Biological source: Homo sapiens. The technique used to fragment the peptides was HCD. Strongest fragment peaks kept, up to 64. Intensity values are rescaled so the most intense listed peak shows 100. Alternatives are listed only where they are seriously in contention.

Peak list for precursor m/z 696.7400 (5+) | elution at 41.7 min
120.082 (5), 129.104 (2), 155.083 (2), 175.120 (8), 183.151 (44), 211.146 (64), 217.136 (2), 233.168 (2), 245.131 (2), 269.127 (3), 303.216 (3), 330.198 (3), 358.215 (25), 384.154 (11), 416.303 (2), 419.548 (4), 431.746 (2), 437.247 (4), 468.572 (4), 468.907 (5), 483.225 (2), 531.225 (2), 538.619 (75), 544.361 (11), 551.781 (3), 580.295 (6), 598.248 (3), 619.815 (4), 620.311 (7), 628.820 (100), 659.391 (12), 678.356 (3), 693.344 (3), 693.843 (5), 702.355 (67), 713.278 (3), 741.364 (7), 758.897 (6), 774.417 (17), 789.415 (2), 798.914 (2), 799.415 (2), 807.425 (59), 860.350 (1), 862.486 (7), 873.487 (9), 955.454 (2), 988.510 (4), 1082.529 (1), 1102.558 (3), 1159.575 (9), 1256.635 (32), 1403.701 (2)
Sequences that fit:
- DM[+15.9949]WSAGC[+57.0215]IFAELANAGRPLFPGNDVDDQLKR (0.99)
Chemical formula: C151H231N43O48S2
Error: +6.8 ppm
Intensity explained: 95%
Order not fixed by the main ion series: D1-F9, A10-R17
Explained peaks:
imm(F)	120.082
PG internal	155.083
y1	175.120
PL-CO internal	183.151
PL internal	211.146
FP-CO internal	217.136
FP internal	245.131
PGN internal	269.127
y2	303.216
y5++	330.198
PLF internal	358.215
PGND internal	384.154
y3	416.303
y11+++	419.548
y7++	437.247
y12+++	468.572
y12+++ isotope	468.907
PGNDV internal	483.225
y14+++	538.619
y4	544.361
y9++	551.781
y10++	580.295
PGNDVD internal	598.248
y11-H2O++	619.815
y11-NH3++	620.311
y11++	628.820
y5	659.391
y12-H2O++	693.344
y12-NH3++	693.843
y12++	702.355
y13++	758.897
y6	774.417
y14-NH3++	798.914
y22+++	799.415
y14++	807.425
y7	873.487
y8	988.510
y9	1102.558
y10	1159.575
y11	1256.635
y12	1403.701